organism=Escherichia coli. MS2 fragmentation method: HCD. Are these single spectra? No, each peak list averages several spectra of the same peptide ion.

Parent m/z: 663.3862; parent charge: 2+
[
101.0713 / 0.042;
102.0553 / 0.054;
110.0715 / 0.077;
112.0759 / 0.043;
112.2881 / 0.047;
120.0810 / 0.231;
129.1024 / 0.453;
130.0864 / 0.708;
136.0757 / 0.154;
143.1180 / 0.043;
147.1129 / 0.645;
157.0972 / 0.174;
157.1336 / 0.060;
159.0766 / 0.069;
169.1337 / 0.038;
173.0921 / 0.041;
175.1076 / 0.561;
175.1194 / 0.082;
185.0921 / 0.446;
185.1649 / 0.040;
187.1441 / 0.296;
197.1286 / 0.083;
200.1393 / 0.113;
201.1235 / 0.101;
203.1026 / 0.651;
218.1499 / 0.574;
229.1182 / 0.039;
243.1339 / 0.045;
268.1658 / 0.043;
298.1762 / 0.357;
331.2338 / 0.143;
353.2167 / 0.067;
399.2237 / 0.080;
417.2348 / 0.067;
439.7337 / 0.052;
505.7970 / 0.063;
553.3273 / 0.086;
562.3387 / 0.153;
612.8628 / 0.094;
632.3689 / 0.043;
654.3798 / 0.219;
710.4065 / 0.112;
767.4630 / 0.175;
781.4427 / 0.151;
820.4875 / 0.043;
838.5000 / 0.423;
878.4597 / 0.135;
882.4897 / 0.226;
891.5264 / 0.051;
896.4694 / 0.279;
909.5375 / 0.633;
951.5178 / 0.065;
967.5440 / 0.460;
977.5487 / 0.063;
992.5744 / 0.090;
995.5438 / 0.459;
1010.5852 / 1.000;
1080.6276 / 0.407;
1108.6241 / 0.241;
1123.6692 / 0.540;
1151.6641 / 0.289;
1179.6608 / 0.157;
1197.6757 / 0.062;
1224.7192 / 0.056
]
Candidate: TTLTAAITTVLAK plus a sodium ion in place of a proton (+21.982 Da), site not determined
Probability correct: 99%
Next best: none in contention
Annotated peaks:
[
101.0713 / 0.042 (?);
102.0553 / 0.054 (?);
110.0715 / 0.077 (?);
112.0759 / 0.043 (?);
112.2881 / 0.047 (?);
120.0810 / 0.231 (?);
129.1024 / 0.453 (?);
130.0864 / 0.708 (?);
136.0757 / 0.154 (?);
143.1180 / 0.043 (?);
147.1129 / 0.645 (?);
157.0972 / 0.174 (?);
157.1336 / 0.060 (?);
159.0766 / 0.069 (?);
169.1337 / 0.038 (?);
173.0921 / 0.041 (TA internal);
175.1076 / 0.561 (a2);
175.1194 / 0.082 (?);
185.0921 / 0.446 (b2-H2O);
185.1649 / 0.040 (?);
187.1441 / 0.296 (?);
197.1286 / 0.083 (?);
200.1393 / 0.113 (?);
201.1235 / 0.101 (TV internal);
203.1026 / 0.651 (b2);
218.1499 / 0.574 (?);
229.1182 / 0.039 (?);
243.1339 / 0.045 (?);
268.1658 / 0.043 (?);
298.1762 / 0.357 (b3-H2O);
331.2338 / 0.143 (?);
353.2167 / 0.067 (y3);
399.2237 / 0.080 (b4-H2O);
417.2348 / 0.067 (b4);
439.7337 / 0.052 (?);
505.7970 / 0.063 (y10++);
553.3273 / 0.086 (y5);
562.3387 / 0.153 (y11++);
612.8628 / 0.094 (y12++);
632.3689 / 0.043 (?);
654.3798 / 0.219 (y6);
710.4065 / 0.112 (?);
767.4630 / 0.175 (y7);
781.4427 / 0.151 (?);
820.4875 / 0.043 (y8-H2O);
838.5000 / 0.423 (y8);
878.4597 / 0.135 (?);
882.4897 / 0.226 (?);
891.5264 / 0.051 (y9-H2O);
896.4694 / 0.279 (?);
909.5375 / 0.633 (y9);
951.5178 / 0.065 (?);
967.5440 / 0.460 (?);
977.5487 / 0.063 (?);
992.5744 / 0.090 (y10-H2O);
995.5438 / 0.459 (?);
1010.5852 / 1.000 (y10);
1080.6276 / 0.407 (?);
1108.6241 / 0.241 (?);
1123.6692 / 0.540 (y11);
1151.6641 / 0.289 (?);
1179.6608 / 0.157 (?);
1197.6757 / 0.062 (?);
1224.7192 / 0.056 (y12)
]